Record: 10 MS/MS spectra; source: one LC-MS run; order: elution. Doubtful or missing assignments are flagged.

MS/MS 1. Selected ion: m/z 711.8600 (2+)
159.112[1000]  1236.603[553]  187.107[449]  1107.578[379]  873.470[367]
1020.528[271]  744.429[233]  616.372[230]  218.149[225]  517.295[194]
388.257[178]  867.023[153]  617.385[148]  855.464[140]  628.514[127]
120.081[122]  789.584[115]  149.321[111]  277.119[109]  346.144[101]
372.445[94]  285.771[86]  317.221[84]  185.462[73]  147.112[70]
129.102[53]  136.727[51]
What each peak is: 147.112 = y(1), 218.149 = y(2), 317.221 = y(3), 388.257 = y(4), 517.295 = y(5), 616.372 = y(6), 744.429 = y(7), 873.470 = y(8), 1020.528 = y(9), 1107.578 = y(10), 1236.603 = y(11), 187.107 = b(2), 129.102 = y(1)-H2O, 855.464 = y(8)-H2O, 159.112 = a(2), 277.119 = FE internal, 120.081 = imm. F
Candidate: SVESFEQVEAVAK, very high, 99%
Precursor mass error: +1.1 ppm; Bonds covered: 11 of 12

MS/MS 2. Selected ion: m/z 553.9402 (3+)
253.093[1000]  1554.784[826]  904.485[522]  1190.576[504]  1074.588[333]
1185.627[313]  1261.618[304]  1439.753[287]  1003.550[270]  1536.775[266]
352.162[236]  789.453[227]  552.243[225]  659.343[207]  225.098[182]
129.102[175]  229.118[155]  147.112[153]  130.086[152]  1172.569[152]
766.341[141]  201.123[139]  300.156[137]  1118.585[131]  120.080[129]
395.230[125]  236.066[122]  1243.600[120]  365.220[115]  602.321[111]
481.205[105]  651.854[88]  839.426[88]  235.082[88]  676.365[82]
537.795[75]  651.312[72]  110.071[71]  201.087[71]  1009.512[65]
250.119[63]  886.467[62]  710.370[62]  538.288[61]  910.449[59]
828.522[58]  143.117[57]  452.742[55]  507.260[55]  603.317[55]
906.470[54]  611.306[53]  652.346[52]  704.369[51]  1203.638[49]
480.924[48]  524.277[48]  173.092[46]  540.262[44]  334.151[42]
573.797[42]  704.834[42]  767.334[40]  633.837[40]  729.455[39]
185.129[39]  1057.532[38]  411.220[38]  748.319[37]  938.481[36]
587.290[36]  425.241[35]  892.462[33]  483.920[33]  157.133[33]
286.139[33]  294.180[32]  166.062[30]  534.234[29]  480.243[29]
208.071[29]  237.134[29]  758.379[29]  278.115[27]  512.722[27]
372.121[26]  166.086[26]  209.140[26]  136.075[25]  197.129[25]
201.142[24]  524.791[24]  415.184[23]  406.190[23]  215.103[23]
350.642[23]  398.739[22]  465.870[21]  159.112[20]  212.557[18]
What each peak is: 147.112 = y(1), 294.180 = y(2), 365.220 = y(3), 480.243 = y(4), 1009.512 = y(8), 704.369 = y(12)²⁺, 253.093 = b(2), 352.162 = b(3), 481.205 = b(4), 552.243 = b(5), 651.312 = b(6), 766.341 = b(7), 129.102 = y(1)-H2O, 130.086 = y(1)-NH3, 235.082 = b(2)-H2O, 334.151 = b(3)-H2O, 748.319 = b(7)-H2O, 225.098 = a(2), 286.139 = AVD internal, 300.156 = VEA internal, 415.184 = EAVD internal, 110.071 = imm. H, 120.080 = imm. F
Candidate: DHVEAVDIM[Carbamidomethyl]LDAFK, moderate, 65% or none of these, very low, 35%

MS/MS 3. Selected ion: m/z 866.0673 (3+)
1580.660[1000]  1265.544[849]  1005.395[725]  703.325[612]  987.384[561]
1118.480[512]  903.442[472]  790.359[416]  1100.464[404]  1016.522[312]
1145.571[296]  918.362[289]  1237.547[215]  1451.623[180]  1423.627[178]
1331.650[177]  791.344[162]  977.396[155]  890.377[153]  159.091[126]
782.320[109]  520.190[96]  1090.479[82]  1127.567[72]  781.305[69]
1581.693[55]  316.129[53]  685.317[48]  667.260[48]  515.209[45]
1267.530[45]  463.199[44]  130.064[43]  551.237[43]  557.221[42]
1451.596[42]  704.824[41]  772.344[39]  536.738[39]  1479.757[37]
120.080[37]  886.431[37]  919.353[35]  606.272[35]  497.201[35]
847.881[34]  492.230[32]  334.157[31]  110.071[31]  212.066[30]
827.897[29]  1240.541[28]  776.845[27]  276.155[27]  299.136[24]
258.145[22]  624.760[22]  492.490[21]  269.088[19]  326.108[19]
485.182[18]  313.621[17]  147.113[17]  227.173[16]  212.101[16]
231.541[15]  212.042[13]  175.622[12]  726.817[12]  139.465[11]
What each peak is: 147.113 = y(1), 276.155 = y(2), 492.230 = y(4), 606.272 = y(5), 703.325 = y(6), 790.359 = y(7), 903.442 = y(8), 1016.522 = y(9), 1145.571 = y(10), 1331.650 = y(11), 212.066 = b(2), 269.088 = b(3), 326.108 = b(4), 520.190 = b(6), 667.260 = b(7), 781.305 = b(8), 918.362 = b(9), 1005.395 = b(10), 1118.480 = b(11), 1265.544 = b(12), 1451.623 = b(13), 1580.660 = b(14), 258.145 = y(2)-H2O, 685.317 = y(6)-H2O, 772.344 = y(7)-H2O, 1127.567 = y(10)-H2O, 987.384 = b(10)-H2O, 1100.464 = b(11)-H2O, 624.760 = b(12)-NH3²⁺, 782.320 = b(14)-NH3²⁺, 977.396 = a(10), 1090.479 = a(11), 1237.547 = a(12), 1423.627 = a(13), 212.101 = PN internal, 299.136 = SPN internal, 316.129 = WE internal, 334.157 = FW internal, 463.199 = FWE internal, 557.221 = PNSEE internal, 110.071 = imm. H, 120.080 = imm. F, 159.091 = imm. W
Candidate: N[Ammonia-loss]NGGGHFNHSLFWEILSPNSEEK, very low, 35% or NN[Ammonia-loss]GGGHFNHSLFWEILSPNSEEK, very low, 35% or none of these, very low, 30%
Localization is not certain.

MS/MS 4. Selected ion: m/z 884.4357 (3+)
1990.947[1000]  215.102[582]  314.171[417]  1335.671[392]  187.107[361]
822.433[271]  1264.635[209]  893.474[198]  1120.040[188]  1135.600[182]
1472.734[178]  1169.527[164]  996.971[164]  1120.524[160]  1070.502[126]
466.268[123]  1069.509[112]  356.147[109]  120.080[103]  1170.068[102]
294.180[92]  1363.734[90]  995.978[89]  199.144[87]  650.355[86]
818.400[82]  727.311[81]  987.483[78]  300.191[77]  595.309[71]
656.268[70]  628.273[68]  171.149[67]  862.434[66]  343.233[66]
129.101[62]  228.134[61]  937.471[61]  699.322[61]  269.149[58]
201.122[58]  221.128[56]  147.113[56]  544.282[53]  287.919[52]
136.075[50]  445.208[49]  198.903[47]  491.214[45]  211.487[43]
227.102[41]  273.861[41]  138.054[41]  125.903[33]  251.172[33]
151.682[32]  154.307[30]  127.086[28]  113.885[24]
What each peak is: 147.113 = y(1), 294.180 = y(2), 466.268 = y(4), 595.309 = y(5), 822.433 = y(7), 893.474 = y(8), 1135.600 = y(10), 1264.635 = y(11), 1335.671 = y(12), 1472.734 = y(13), 818.400 = y(14)²⁺, 1990.947 = y(17), 995.978 = y(17)²⁺, 1069.509 = y(18)²⁺, 1120.040 = y(19)²⁺, 215.102 = b(2), 314.171 = b(3), 129.101 = y(1)-H2O, 1120.524 = b(20)-NH3²⁺, 187.107 = a(2), 171.149 = VV-CO internal, 199.144 = VV internal, 201.122 = VT internal, 227.102 = PE internal, 228.134 = GK[Acetyl] internal, 300.191 = VVT internal, 356.147 = PEE internal, 656.268 = PEEYH internal, 120.080 = imm. F, 136.075 = imm. Y
Candidate: DVVVTFPEEYHAEELAGK[Acetyl]EATFK, high, 85% or none of these, very low, 15%
Precursor mass error: +1.9 ppm; Bonds covered: 16 of 22

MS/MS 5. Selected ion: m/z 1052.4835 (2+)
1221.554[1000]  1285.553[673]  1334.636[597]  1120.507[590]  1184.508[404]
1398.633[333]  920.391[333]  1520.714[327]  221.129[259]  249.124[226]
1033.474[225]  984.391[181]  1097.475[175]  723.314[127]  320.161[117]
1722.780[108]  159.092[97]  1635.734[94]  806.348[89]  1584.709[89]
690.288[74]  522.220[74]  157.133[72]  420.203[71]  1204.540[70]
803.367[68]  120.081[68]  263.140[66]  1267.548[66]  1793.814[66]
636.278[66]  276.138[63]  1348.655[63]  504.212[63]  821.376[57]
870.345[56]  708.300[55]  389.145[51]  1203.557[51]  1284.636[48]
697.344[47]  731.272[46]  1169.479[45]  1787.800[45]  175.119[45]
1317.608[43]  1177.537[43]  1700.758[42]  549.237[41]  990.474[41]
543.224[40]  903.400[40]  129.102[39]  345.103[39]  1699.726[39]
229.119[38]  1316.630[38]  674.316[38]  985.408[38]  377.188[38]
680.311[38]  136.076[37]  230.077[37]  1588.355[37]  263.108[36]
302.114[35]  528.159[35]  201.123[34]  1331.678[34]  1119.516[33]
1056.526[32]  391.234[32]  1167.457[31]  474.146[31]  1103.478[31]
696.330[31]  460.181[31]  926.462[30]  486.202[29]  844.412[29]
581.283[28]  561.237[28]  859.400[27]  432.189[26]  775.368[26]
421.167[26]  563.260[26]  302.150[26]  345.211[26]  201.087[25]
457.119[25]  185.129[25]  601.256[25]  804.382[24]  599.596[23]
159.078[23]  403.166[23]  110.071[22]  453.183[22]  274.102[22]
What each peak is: 263.140 = y(2), 391.234 = y(3), 696.330 = y(6), 990.474 = y(8), 1119.516 = y(9), 674.316 = y(11)²⁺, 185.129 = b(2), 1787.800 = y(15)-NH3, 1097.475 = b(10)-NH3, 157.133 = a(2), 120.081 = imm. F
Candidate: AIDNDEVEVEFFGTM[Oxidation]KPF, very low, 35% or none of these, moderate, 65%

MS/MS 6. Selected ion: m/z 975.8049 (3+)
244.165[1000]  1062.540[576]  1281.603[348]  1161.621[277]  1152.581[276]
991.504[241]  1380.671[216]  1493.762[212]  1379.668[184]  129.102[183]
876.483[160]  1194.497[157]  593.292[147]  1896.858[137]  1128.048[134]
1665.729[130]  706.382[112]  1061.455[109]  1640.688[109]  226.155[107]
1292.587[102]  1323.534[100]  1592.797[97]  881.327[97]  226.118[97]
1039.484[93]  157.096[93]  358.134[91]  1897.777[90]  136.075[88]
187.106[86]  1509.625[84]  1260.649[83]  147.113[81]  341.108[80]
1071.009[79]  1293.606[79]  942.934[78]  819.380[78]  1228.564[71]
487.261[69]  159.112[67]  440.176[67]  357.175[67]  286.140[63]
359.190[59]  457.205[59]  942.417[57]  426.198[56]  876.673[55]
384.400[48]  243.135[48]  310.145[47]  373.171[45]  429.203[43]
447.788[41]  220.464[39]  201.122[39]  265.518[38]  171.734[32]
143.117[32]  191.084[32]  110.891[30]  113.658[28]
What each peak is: 147.113 = y(1), 244.165 = y(2), 359.190 = y(3), 593.292 = y(5), 706.382 = y(6), 876.483 = y(8), 991.504 = y(9), 1062.540 = y(10), 1161.621 = y(11), 942.417 = y(18)²⁺, 1071.009 = y(21)²⁺, 157.096 = b(2), 1665.729 = b(17), 226.155 = y(2)-H2O, 487.261 = y(9)-H2O²⁺, 226.118 = b(3)-H2O, 129.102 = a(2), 159.112 = VS-CO internal, 187.106 = VS internal, 201.122 = TV internal, 243.135 = EL internal, 286.140 = VAD internal, 357.175 = ADGI internal, 136.075 = imm. Y
Candidate: GVSVEAELGTVGGQEDDVVADGIIYADPK + a sodium ion in place of a proton (+21.982 Da) (site open), low, 40% or none of these, low, 60%

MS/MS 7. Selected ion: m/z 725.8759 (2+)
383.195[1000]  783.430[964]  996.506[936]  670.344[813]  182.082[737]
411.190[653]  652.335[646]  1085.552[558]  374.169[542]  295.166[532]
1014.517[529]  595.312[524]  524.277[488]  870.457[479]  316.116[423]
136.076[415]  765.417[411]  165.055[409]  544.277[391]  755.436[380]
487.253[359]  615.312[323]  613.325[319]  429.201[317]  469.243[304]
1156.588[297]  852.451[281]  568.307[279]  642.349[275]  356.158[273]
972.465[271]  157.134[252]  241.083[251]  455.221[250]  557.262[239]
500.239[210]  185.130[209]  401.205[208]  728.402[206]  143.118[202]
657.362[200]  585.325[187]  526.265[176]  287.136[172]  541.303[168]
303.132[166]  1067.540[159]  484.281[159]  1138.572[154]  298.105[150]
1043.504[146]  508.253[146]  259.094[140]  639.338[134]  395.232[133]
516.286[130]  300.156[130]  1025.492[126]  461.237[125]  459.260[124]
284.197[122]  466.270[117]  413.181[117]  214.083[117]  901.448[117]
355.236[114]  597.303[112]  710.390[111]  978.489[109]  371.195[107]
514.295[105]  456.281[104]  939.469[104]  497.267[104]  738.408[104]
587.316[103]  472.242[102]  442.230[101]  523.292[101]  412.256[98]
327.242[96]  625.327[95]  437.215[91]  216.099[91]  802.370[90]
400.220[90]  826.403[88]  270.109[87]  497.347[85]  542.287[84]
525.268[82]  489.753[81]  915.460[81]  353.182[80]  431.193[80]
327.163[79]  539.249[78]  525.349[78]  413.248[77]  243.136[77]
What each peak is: 182.082 = y(1), 295.166 = y(2), 259.094 = b(2), 316.116 = b(3), 429.201 = b(4), 542.287 = b(5), 613.325 = b(6), 670.344 = b(7), 783.430 = b(8), 870.457 = b(9), 1014.517 = b(11), 1085.552 = b(12), 1156.588 = b(13), 241.083 = b(2)-H2O, 298.105 = b(3)-H2O, 411.190 = b(4)-H2O, 524.277 = b(5)-H2O, 595.312 = b(6)-H2O, 652.335 = b(7)-H2O, 765.417 = b(8)-H2O, 852.451 = b(9)-H2O, 996.506 = b(11)-H2O, 1067.540 = b(12)-H2O, 1138.572 = b(13)-H2O, 401.205 = a(4), 585.325 = a(6), 642.349 = a(7), 755.436 = a(8), 157.134 = LA-CO internal, 185.130 = LA internal, 216.099 = SGA internal, 284.197 = GIL internal, 287.136 = SGAA internal, 300.156 = EGI internal, 303.132 = SSGA internal, 355.236 = GILA internal, 136.076 = imm. Y
Candidate: EEGILAGISSGAAIY, very high, 99%
Precursor mass error: +1.5 ppm; Bonds covered: 12 of 14

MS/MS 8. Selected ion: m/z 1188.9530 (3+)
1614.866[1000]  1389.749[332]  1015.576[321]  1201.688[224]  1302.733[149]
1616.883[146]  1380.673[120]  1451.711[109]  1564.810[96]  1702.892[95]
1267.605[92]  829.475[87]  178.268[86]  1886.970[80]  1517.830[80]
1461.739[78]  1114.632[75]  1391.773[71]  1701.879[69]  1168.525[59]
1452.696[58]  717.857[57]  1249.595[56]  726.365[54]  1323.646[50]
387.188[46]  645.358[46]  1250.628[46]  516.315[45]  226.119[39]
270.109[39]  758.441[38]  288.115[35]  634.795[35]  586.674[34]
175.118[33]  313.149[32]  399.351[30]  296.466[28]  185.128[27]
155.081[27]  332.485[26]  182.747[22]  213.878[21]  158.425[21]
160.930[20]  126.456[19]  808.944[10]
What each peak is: 175.118 = y(1), 516.315 = y(4), 645.358 = y(5), 758.441 = y(6), 829.475 = y(7), 1015.576 = y(9), 1114.632 = y(10), 1201.688 = y(11), 1302.733 = y(12), 1389.749 = y(13), 1517.830 = y(15), 1614.866 = y(16), 1701.879 = y(17), 288.115 = b(3), 387.188 = b(4), 1168.525 = b(11), 1267.605 = b(12), 1380.673 = b(13), 1451.711 = b(14), 726.365 = b(14)²⁺, 1564.810 = b(15), 270.109 = b(3)-H2O, 1249.595 = b(12)-H2O, 717.857 = b(14)-NH3²⁺, 155.081 = PG internal, 185.128 = IA internal, 226.119 = PGA internal, 313.149 = SPGA internal, 1702.892 = y(17) isotope
Candidate: GTEVVNSQDHTVIALLGESPGASTSVSVALEVLER, very high, 99%
Precursor mass error: +1.5 ppm; Bonds covered: 20 of 34

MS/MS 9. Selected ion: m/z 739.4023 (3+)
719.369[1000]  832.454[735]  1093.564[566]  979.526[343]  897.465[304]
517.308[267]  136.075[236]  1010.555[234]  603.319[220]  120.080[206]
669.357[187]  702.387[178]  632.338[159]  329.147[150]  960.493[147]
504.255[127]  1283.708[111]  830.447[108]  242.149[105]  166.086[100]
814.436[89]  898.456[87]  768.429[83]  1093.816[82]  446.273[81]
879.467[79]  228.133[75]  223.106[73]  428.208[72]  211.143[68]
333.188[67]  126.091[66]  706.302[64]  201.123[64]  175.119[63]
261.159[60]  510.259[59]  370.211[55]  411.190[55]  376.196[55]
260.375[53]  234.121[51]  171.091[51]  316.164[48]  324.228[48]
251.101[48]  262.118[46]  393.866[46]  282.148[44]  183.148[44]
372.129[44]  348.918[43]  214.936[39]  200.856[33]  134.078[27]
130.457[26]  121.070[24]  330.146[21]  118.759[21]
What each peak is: 175.119 = y(1), 333.188 = y(3), 446.273 = y(4), 517.308 = y(5), 632.338 = y(6), 719.369 = y(7), 832.454 = y(8), 979.526 = y(9), 1093.564 = y(10), 242.149 = b(2), 370.211 = b(3), 669.357 = b(5), 768.429 = b(6), 897.465 = b(7), 1010.555 = b(8), 316.164 = y(3)-NH3, 814.436 = y(8)-H2O, 879.467 = b(7)-H2O, 201.123 = IS internal, 228.133 = LN internal, 261.159 = FI internal, 262.118 = NF internal, 120.080 = imm. F, 126.091 = imm. K(ac)-NH3
Candidate: LQQEK[Acetyl]VELLNFISDAIASR, high, 90%
Precursor mass error: +0.1 ppm; Bonds covered: 15 of 18

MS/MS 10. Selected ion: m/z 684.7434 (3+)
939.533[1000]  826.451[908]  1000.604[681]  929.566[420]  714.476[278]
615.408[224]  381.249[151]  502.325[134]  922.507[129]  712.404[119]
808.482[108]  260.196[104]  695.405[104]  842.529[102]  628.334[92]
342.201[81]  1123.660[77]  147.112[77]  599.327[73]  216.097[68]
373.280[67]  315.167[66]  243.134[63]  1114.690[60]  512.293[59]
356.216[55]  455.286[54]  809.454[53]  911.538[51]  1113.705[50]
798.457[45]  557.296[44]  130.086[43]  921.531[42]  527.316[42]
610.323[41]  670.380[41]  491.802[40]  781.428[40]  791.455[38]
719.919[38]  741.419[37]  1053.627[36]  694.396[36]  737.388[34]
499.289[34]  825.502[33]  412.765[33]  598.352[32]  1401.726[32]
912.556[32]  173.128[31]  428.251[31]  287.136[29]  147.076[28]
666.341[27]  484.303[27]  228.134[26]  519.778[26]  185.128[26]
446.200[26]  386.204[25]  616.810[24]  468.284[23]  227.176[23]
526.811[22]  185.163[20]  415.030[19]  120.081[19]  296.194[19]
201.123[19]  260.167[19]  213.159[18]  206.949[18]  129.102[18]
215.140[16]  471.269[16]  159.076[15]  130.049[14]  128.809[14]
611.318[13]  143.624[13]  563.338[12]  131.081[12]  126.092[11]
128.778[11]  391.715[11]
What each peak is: 147.112 = y(1), 260.196 = y(2), 373.280 = y(3), 502.325 = y(4), 615.408 = y(5), 714.476 = y(6), 842.529 = y(7), 929.566 = y(8), 1000.604 = y(9), 1113.705 = y(10), 912.556 = y(16)²⁺, 512.293 = b(4), 599.327 = b(5), 712.404 = b(6), 826.451 = b(7), 939.533 = b(8), 526.811 = b(9)²⁺, 1123.660 = b(10), 129.102 = y(1)-H2O, 130.086 = y(1)-NH3, 825.502 = y(7)-NH3, 412.765 = y(7)-H2O²⁺, 911.538 = y(8)-H2O, 491.802 = y(9)-H2O²⁺, 694.396 = b(6)-H2O, 921.531 = b(8)-H2O, 922.507 = b(8)-NH3, 798.457 = a(7), 131.081 = AS-CO internal, 159.076 = AS internal, 173.128 = SL-CO internal, 185.128 = LA internal, 185.163 = VL-CO internal, 201.123 = SL internal, 213.159 = VL internal, 215.140 = LE-CO internal, 216.097 = SQ internal, 227.176 = LL internal, 228.134 = LN internal, 243.134 = LE internal, 287.136 = ASQ internal, 315.167 = SLN internal, 342.201 = VLE internal, 356.216 = LEI internal, 381.249 = PIK[Acetyl] internal, 386.204 = ASQV internal, 428.251 = SLNL internal, 455.286 = VLEI internal, 468.284 = PIK[Acetyl]S internal, 695.405 = PIK[Acetyl]SLN internal, 126.092 = imm. K(ac)-NH3
Candidate: MPIK[Acetyl]SLNLLASQVLEIIK, low, 60% or [Acetyl]-MPIKSLNLLASQVLEIIK, very low, 25% or none of these, very low, 15%
Localization is not certain.

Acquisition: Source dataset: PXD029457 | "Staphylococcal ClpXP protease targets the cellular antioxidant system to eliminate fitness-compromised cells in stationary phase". The sample was obtained from Staphylococcus aureus. 100 µg protein reduced (DTT), alkylated (iodoacetamide), trypsin digested, C18 cleaned; 500 ng on 50 cm PepMap C18 nanoLC, 155 min gradient; Orbitrap Fusion Lumos DDA, HCD, MS1 120k, MS2 30k. Proteolysis: trypsin. The data come from Orbitrap Fusion Lumos.